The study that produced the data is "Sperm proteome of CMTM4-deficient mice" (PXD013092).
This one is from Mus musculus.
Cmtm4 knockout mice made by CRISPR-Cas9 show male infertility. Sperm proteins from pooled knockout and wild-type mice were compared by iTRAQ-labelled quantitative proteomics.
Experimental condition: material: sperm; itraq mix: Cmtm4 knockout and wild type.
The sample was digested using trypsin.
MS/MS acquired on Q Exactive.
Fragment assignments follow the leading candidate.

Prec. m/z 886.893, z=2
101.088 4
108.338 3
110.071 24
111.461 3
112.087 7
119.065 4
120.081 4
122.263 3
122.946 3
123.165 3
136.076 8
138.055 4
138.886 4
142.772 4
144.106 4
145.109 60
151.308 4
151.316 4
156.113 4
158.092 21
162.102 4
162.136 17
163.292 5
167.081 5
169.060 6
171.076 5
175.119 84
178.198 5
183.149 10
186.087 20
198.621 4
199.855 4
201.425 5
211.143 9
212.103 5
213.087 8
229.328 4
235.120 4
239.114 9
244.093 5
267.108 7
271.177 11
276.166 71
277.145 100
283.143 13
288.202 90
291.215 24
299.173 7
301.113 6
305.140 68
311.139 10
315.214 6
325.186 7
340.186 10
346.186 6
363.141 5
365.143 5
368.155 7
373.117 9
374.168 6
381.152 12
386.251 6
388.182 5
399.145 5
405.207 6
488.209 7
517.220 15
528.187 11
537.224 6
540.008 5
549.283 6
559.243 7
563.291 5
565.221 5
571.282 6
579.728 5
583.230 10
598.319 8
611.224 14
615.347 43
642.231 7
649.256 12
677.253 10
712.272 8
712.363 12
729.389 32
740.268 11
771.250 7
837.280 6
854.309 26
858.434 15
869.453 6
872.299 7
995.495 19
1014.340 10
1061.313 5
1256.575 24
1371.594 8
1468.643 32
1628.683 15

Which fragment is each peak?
[(175.119, "y1 +R"), (276.166, "y2 +T"), (405.207, "y3 +E"), (615.347, "y5 +PL"), (729.389, "y6 +N"), (858.434, "y7 +E"), (995.495, "y8 +H"), (1256.575, "y10 +C(+57.02)T"), (1371.594, "y11 +D"), (1468.643, "y12 +P"), (305.140, "b1 +(+144.10)-C(+57.02)"), (517.220, "b3 +PD"), (677.253, "b4 +C(+57.02)"), (579.728, "b8(2+)"), (158.092, "y1-NH3"), (388.182, "y3-NH3"), (598.319, "y5-NH3"), (712.363, "y6-NH3"), (277.145, "a1"), (649.256, "a4"), (183.149, "internal PL-CO"), (211.143, "internal PL"), (212.103, "internal NP"), (213.087, "internal PD"), (239.114, "internal TH"), (244.093, "internal EN"), (267.108, "internal HE"), (325.186, "internal NPL"), (340.186, "internal PLE"), (363.141, "internal HEN-H2O"), (368.155, "internal THE"), (373.117, "internal PDC(+57.02)"), (381.152, "internal HEN"), (399.145, "internal C(+57.02)TH"), (528.187, "internal C(+57.02)THE"), (611.224, "internal PDC(+57.02)TH"), (740.268, "internal PDC(+57.02)THE"), (110.071, "immonium H"), (112.087, "immonium R-NH3"), (145.109, "whole tag")]

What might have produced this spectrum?
(+144.10)-C(+57.02)PDC(+57.02)THENPLETR
Probability correct: 99%
Not ruled out: none close

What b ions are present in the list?
b1, b3, b4 and b8.

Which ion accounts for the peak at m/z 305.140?
Peak at m/z 305.140, assigned b1: the first residue (C), charge 1+.